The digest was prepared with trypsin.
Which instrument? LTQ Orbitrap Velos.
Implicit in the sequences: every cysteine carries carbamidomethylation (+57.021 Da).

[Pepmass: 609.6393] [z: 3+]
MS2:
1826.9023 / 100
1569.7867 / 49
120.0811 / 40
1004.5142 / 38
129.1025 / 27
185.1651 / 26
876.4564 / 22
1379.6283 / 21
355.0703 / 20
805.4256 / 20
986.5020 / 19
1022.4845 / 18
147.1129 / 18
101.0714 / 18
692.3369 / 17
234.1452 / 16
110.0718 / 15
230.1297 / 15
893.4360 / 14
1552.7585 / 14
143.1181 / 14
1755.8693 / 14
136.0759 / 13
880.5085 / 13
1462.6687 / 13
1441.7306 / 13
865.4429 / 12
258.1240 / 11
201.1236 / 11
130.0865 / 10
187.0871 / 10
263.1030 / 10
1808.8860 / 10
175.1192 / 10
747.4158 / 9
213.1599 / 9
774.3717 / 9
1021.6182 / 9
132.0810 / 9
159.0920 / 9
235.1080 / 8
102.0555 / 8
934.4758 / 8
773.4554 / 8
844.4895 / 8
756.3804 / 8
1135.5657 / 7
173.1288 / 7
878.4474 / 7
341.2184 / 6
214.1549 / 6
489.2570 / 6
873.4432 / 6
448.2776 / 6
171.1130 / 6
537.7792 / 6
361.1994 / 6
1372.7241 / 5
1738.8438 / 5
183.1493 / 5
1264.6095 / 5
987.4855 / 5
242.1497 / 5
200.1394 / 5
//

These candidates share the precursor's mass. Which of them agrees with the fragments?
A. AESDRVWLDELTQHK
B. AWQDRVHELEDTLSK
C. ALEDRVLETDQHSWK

AWQDRVHELEDTLSK, choice B. Matched b and y ions: 3 for A, 15 for B and 3 for C.

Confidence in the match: firm
Fragment assignments: 101.0714 is Q immonium; 102.0555 is E immonium; 110.0718 is H immonium; 129.1025 is y1-H2O; 130.0865 is y1-NH3; 147.1129 is y1; 159.0920 is W immonium; 230.1297 is a2; 234.1452 is y2; 258.1240 is b2; 448.2776 is y4; 756.3804 is b6; 805.4256 is y7; 865.4429 is a7; 893.4360 is b7; 934.4758 is y8; 1022.4845 is b8; 1135.5657 is b9; 1264.6095 is b10; 1379.6283 is b11; 1441.7306 is y12; 1462.6687 is b12-H2O; 1552.7585 is y13-NH3; 1569.7867 is y13; 1738.8438 is y14-NH3; 1755.8693 is y14; 1826.9023 is prec